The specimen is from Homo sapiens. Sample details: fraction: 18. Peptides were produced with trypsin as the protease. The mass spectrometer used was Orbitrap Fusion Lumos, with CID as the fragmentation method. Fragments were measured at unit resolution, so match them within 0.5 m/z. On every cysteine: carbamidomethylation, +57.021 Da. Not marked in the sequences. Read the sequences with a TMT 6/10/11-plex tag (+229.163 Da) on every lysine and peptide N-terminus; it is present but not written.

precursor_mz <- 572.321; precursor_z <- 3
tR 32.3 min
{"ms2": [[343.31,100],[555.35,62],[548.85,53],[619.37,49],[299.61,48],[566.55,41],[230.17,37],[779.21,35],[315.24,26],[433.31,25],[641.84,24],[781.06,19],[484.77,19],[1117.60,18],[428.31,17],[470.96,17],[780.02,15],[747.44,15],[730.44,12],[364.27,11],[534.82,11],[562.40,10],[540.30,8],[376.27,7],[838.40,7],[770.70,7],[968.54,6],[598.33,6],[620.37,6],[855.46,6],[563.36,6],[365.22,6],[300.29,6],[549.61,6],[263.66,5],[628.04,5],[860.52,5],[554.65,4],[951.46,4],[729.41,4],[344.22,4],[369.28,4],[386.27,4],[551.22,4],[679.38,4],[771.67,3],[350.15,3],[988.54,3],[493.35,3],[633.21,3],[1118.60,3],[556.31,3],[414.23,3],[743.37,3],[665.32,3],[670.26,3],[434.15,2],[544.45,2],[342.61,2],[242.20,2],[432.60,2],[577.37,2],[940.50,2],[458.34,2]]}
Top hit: RPDQ(+0.98)QLQGEGK [highly likely, 95%]
Modified residues: deamidation on Q4
Molecular formula: C67[13C]8H125N19[15N]2O24
Monoisotopic mass: 1713.9415 Da
Cleavages seen: 10 of 10
Source protein: SERPINE1 mRNA-binding protein 1 (SERBP1, Q8NC51)
Location: 112-122
Protein's organism: Homo sapiens
Precursor neutral mass: 1713.941 Da
Residues whose order the peaks leave open: none
Peaks accounted for: 242.20 is b2^2+ | 299.61 is b3^2+ | 364.27 is b4^2+ | 376.27 is y1 | 386.27 is b1 | 428.31 is b5^2+ | 433.31 is y2 | 434.15 is y2 isotope | 484.77 is b6^2+ | 548.85 is b7^2+ | 562.40 is y3 | 566.55 is p-H2O^3+ | 577.37 is b8^2+ | 598.33 is b3 | 619.37 is y4 | 620.37 is y4 isotope | 641.84 is b9^2+ | 665.32 is y10^2+ | 670.26 is b10^2+ | 729.41 is y5-H2O | 730.44 is y5-NH3 | 747.44 is y5 | 838.40 is b5-NH3 | 855.46 is b5 | 860.52 is y6 | 968.54 is b6 | 988.54 is y7 | 1117.60 is y8 | 1118.60 is y8 isotope